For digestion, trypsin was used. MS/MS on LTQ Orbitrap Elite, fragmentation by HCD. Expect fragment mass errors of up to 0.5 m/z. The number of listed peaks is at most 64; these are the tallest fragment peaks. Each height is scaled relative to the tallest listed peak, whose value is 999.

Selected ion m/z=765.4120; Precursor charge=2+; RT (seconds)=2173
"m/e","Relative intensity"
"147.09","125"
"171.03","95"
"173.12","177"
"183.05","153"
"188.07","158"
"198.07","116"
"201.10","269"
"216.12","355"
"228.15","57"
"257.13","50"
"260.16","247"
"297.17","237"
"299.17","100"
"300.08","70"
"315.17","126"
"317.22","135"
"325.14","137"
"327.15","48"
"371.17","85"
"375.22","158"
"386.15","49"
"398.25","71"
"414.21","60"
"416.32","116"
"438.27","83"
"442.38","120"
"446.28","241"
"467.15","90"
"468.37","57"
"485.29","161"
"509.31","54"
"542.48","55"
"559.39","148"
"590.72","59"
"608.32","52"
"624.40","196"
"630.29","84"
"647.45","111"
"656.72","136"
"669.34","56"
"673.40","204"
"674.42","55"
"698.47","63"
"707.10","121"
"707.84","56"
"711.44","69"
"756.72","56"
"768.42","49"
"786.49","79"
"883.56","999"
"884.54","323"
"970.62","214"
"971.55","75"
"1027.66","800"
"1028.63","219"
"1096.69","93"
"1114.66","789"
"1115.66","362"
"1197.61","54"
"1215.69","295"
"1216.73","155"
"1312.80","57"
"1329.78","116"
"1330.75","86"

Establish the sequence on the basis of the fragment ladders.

Precursor m/z 765.4120 at 2+ works out to 1528.809 Da neutral mass.

From a start of water plus a proton (19.018), the y ions read from the C-terminal end:
y1 147.09: +128.07 = K/Q
y2 260.16: +113.07 = L/I
y3 375.22: +115.06 = D
y4 446.28: +71.06 = A
y5 559.39: +113.11 = L/I
y6 673.40: +114.01 = N
y7 786.49: +113.09 = L/I
y8 883.56: +97.07 = P
y9 970.62: +87.06 = S
y10 1027.66: +57.04 = G
y11 1114.66: +87.00 = S
y12 1215.69: +101.03 = T
y13 1329.78: +114.09 = N
The gap from the last y ion to the whole peptide (MH+) is 200.04, which corresponds to possibly A + E, or C + P, or L/I + S, or T + V (order not shown)

b series, reading in from the N-terminus, initial value a proton (1.007):
b2 201.10: +200.09 = possibly A + E, or C + P, or L/I + S, or T + V (order not shown)
b3 315.17: +114.07 = N
b4 416.32: +101.15 = T
b? 647.45: +231.13 = possibly C + K/Q (order not shown)
b? 971.55: +324.10 = unidentified residues

From these steps alone: [200.09 Da]NTSGSPLNLADL(K/Q). I and L are not distinguished.

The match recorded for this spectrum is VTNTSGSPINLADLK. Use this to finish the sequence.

200.09: VT, 200.116 by calculation
Calculated mass 1528.810 Da; observed 1528.809 Da.

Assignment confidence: confident
Labelled peaks: y1 (147.09), y2 (260.16), y3 (375.22), y4 (446.28), y5 (559.39), y6 (673.40), y7 (786.49), y8 (883.56), y8^2 (442.38), y9 (970.62), y10 (1027.66), y11 (1114.66), y12 (1215.69), y12^2 (608.32), y13 (1329.78), b2 (201.10), b3 (315.17), b4 (416.32), b7 (647.45), b10 (971.55), y7-18 (768.42), y11-18 (1096.69), y12-18 (1197.61), y13-17 (1312.80), y14-18^2 (707.10), b2-18 (183.05), b3-18 (297.17), b4-18 (398.25), b5-18 (485.29), b7-17 (630.29), a2 (173.12), y6 M+1 (674.42), y8 M+1 (884.54), y10 M+1 (1028.63), y11 M+1 (1115.66), y12 M+1 (1216.73), y13 M+1 (1330.75)